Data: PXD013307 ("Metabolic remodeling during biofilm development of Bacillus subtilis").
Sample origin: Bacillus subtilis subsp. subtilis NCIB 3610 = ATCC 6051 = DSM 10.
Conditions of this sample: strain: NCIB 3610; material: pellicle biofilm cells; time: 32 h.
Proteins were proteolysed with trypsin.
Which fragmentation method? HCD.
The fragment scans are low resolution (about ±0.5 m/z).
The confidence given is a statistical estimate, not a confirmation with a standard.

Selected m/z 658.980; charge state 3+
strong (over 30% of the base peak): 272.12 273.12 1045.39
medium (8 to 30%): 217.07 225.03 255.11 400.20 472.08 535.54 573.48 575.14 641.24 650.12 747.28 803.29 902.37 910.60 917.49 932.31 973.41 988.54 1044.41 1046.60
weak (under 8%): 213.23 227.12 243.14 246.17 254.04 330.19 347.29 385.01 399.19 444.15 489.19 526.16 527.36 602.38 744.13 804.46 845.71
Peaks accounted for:
  575.14 y5
  747.28 y7
  243.14 b2
  803.29 b7
  902.37 b8
  225.03 b2-H2O
Peptide matches:
- KNNEMSVVYYGDGETIR, very likely
Modifications: none; Bond coverage: 5 of 16; Protein's organism: Bacillus subtilis; Precursor neutral mass: 1973.918 Da; Order not fixed by the main ion series: K1-N2, N3-V7, G11-D12, G13-R17